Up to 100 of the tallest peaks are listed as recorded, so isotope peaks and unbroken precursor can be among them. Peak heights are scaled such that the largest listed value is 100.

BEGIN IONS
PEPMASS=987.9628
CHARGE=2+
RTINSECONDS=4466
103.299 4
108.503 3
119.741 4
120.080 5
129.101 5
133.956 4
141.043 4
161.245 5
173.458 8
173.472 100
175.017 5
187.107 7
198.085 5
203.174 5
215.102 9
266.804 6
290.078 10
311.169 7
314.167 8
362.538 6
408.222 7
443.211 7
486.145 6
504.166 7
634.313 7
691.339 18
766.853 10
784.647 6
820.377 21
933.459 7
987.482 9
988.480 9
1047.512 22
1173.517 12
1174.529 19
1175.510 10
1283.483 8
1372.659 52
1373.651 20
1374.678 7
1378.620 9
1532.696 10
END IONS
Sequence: VDVEC(+57.02)PDINIEGPEGGFK 0.99
Mods: carbamidomethylation on C5
Formula: C85H131N21O31S
Intensity explained: 46%
Backbone bonds with an ion: 10 of 17
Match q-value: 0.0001
Neutral mass: 1973.911 Da
Residues the ladder does not order: V1-D2, P6-I8, P13-E14, G15-K18
Peak annotations: y4 408.22 | y6 634.31 | y7 691.34 | y8 820.38 | y9 933.46 | y10 1047.51 | y13 1372.66 | y14 1532.70 | y14^2 766.85 | b2 215.10 | b3 314.17 | b4 443.21 | y1-H2O 129.10 | a2 187.11 | int. EC(+57.02) 290.08 | imm F 120.08 | y13 isotope 1373.65

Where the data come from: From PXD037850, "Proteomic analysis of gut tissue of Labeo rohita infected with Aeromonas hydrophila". The sample analysed here came from Labeo rohita. Sample details: material: intestine tissue; treatment: vehicle (PBS injection); time: 48 hours post infection. Peptides were produced with trypsin as the protease. Peptides were fragmented with HCD and the spectra were recorded on Orbitrap Fusion.